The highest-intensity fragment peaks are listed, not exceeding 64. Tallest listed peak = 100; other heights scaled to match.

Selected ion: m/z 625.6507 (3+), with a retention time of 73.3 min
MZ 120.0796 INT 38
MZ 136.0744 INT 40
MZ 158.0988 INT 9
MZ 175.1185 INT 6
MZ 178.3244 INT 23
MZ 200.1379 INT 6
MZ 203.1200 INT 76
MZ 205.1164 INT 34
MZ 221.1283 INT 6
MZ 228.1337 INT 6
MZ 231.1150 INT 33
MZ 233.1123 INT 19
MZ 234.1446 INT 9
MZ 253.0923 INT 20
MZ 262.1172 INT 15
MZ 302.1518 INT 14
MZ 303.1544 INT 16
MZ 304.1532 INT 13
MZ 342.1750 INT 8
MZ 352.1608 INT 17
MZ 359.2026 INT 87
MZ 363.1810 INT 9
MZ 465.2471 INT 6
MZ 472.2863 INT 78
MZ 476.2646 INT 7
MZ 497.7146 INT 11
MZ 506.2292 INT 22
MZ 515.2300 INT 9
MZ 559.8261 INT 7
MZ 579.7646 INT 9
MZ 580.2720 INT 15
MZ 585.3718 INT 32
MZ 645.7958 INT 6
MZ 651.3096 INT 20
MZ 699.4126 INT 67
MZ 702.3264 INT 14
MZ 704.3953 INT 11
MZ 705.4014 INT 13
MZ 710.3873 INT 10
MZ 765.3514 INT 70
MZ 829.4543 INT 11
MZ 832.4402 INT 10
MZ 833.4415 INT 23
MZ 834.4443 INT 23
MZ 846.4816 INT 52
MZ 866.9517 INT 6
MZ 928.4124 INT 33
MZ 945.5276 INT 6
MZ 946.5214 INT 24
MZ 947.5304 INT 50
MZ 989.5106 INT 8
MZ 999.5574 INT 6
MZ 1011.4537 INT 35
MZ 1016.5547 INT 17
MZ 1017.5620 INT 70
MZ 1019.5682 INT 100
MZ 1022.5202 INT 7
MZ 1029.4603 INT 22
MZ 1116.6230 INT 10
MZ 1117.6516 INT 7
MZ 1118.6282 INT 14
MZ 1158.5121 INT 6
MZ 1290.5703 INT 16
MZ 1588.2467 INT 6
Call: DHVLDANYTFNIIPSR
Confidence in the match: 99%
Other possibilities: none
PTMs: none | Mass error: -1.1 ppm | Matched intensity: 55% | Residues the ladder does not order: D1-H2, P14-S15
Peak assignments: 175.1185 y1 | 359.2026 y3 | 472.2863 y4 | 585.3718 y5 | 699.4126 y6 | 846.4816 y7 | 947.5304 y8 | 253.0923 b2 | 352.1608 b3 | 465.2471 b4 | 580.2720 b5 | 651.3096 b6 | 765.3514 b7 | 928.4124 b8 | 1029.4603 b9 | 515.2300 b9^2 | 1290.5703 b11 | 645.7958 b11^2 | 702.3264 b12^2 | 342.1750 y3-17 | 228.1337 y4-17^2 | 829.4543 y7-17 | 1011.4537 b9-18 | 506.2292 b9-18^2 | 1158.5121 b10-18 | 579.7646 b10-18^2 | 262.1172 int. FN | 120.0796 imm F | 136.0744 imm Y

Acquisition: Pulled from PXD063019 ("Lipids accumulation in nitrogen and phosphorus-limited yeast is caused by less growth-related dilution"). Species in the dataset: Yarrowia lipolytica and Rhodotorula toruloides. The sample: strain: IFO0880; material: cells; method: label-free data-dependent acquisition, Orbitrap Fusion Lumos. Digested with trypsin. Fragmentation was done with HCD.